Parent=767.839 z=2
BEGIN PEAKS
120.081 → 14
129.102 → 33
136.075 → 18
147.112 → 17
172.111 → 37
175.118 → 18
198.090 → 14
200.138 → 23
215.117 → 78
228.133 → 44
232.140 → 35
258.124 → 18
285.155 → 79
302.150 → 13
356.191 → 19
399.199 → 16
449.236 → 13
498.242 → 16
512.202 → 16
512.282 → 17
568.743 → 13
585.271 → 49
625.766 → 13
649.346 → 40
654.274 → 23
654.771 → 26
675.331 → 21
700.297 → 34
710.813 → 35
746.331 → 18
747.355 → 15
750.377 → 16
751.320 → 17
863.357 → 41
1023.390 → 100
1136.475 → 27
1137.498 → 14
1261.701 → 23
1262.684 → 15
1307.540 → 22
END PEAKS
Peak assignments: 175.118 (y1) | 232.140 (y2) | 498.242 (y4) | 585.271 (y5) | 700.297 (y6) | 863.357 (y7) | 1023.390 (y8) | 512.202 (y8²⁺) | 1136.475 (y9) | 568.743 (y9²⁺) | 625.766 (y10²⁺) | 1307.540 (y11) | 654.274 (y11²⁺) | 710.813 (y12²⁺) | 228.133 (b2) | 285.155 (b3) | 399.199 (b4) | 512.282 (b5) | 215.117 (y2-NH3) | 200.138 (a2) | 136.075 (imm Y) | 654.771 (y11²⁺+i)
Putative IDs:
1. (carb)-ALGNIC(cam)YDSHEGR (almost certain)
Calculated monoisotopic mass: 1533.6630 Da; Share of listed intensity explained: 67%; Bond coverage: 11 of 12; Precursor neutral mass: 1533.663 Da; Residues whose order the peaks leave open: H10-E11

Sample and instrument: The sample is from Homo sapiens. Recorded for this sample: material: glioblastoma cell line cells. The peptide ions were fragmented by HCD.